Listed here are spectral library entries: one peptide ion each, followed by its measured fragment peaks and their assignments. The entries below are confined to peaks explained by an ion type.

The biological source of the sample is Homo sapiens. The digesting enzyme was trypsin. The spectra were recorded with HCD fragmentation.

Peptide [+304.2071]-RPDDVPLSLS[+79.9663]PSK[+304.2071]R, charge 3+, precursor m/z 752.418
175.119:6 (y1)
305.213:2 (whole tag)
328.113:2 (int. PDD)
394.714:4 (b4^2+)
396.256:17 (y4^2+)
444.248:1 (b5^2+)
461.314:5 (b1)
492.775:1 (b6^2+)
635.893:2 (y9-H3PO4^2+)
656.365:1 (b3-NH3)
673.393:8 (b3)
683.885:1 (b10-H3PO4^2+)
685.425:4 (y10-H3PO4^2+)
719.757:52 (precursor-H3PO4^3+)
720.091:100 (precursor-H3PO4^3+ isotope)
734.415:1 (y10^2+)
742.940:1 (y11-H3PO4^2+)
743.441:2 (y11-H3PO4^2+ isotope)
746.747:2 (precursor-NH3^3+)
771.392:3 (b4-NH3)
788.420:16 (b4)
791.503:1 (y4)
848.977:1 (y13-H3PO4^2+)
849.479:2 (y13-H3PO4^2+ isotope)
870.461:1 (b5-NH3)
887.487:2 (b5)
1060.642:1 (y7-H3PO4)
1184.654:1 (b8)
1270.772:2 (y9-H3PO4)
1366.760:7 (b10-H3PO4)
Confidence: 98%

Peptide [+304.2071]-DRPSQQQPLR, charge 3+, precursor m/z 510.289
157.108:7 (y1-H2O)
158.092:19 (y1-NH3)
175.119:100 (y1)
183.149:22 (int. PL-CO)
211.144:11 (int. PL)
257.124:6 (int. QQ)
271.176:9 (y2-NH3)
288.202:6 (y2)
288.674:15 (b2^2+)
305.213:8 (whole tag)
313.151:6 (int. PSQ)
368.229:30 (y3-NH3)
385.255:35 (y3)
420.240:13 (b1)
441.207:9 (int. PSQQ)
444.746:9 (b5^2+)
496.283:12 (y4-NH3)
504.284:7 (precursor-H2O^3+)
513.313:13 (y4)
546.798:10 (y9-NH3^2+)
555.311:50 (y9^2+)
559.314:34 (b2-NH3)
569.265:6 (int. PSQQQ)
572.804:62 (b7^2+)
621.331:11 (b8^2+)
624.345:6 (y5-NH3)
641.370:23 (y5)
677.872:11 (b9^2+)
743.399:6 (b4-NH3)
752.400:7 (y6-NH3)
769.428:12 (y6)
839.433:6 (y7-NH3)
856.459:17 (y7)
871.457:7 (b5-NH3)
936.491:6 (y8-NH3)
953.513:86 (y8)
1092.588:7 (y9-NH3)
Confidence: 99%